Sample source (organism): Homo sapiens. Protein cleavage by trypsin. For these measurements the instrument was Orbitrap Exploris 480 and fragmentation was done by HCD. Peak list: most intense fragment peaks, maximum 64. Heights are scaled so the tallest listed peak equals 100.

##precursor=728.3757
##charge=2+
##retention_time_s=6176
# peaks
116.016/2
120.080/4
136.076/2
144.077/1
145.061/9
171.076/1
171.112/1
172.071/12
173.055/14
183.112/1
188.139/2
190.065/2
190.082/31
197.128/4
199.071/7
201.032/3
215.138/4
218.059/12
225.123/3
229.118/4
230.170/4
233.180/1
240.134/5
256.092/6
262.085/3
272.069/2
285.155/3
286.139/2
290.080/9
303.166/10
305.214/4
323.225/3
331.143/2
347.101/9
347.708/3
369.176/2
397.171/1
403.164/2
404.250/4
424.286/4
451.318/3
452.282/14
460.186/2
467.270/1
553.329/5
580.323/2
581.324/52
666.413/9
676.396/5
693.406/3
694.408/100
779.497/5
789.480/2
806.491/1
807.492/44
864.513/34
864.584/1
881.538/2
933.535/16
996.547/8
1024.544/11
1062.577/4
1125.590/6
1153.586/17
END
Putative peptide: [+304.2071]-FELLGC[+57.0215]ELNG
Chance of being right: 99%
Competing matches: none
Modified residues: a TMTpro tag on the N-terminus and carbamidomethylation on C6 | Formula: C58[13C]7H103N13[15N]2O20S | Precursor mass error: -2.2 ppm | Bond coverage: 8 of 9 | Protein match: Lactadherin (MFGE8, Q08431) | Protein positions: 220-229 | Taxon: Homo sapiens | Specificity: one end was not made by the enzyme | Order taken from the database: N9-G10
Matched peaks:
m/z 190.08: y(2)
m/z 303.17: y(3)
m/z 452.28: b(1)
m/z 581.32: b(2)
m/z 694.41: b(3)
m/z 807.49: b(4)
m/z 864.51: b(5)
m/z 1024.54: b(6)
m/z 1153.59: b(7)
m/z 172.07: y(2)-H2O
m/z 173.06: y(2)-NH3
m/z 285.16: y(3)-H2O
m/z 286.14: y(3)-NH3
m/z 676.40: b(3)-H2O
m/z 789.48: b(4)-H2O
m/z 424.29: a(1)
m/z 553.33: a(2)
m/z 666.41: a(3)
m/z 779.50: a(4)
m/z 996.55: a(6)
m/z 1125.59: a(7)
m/z 171.11: LG internal
m/z 190.07: GC[+57.0215]-CO internal
m/z 218.06: GC[+57.0215] internal
m/z 262.09: C[+57.0215]E-CO internal
m/z 272.07: C[+57.0215]E-H2O internal
m/z 290.08: C[+57.0215]E internal
m/z 331.14: LGC[+57.0215] internal
m/z 347.10: GC[+57.0215]E internal
m/z 403.16: C[+57.0215]EL internal
m/z 460.19: LGC[+57.0215]E internal
m/z 120.08: imm. F
m/z 305.21: whole tag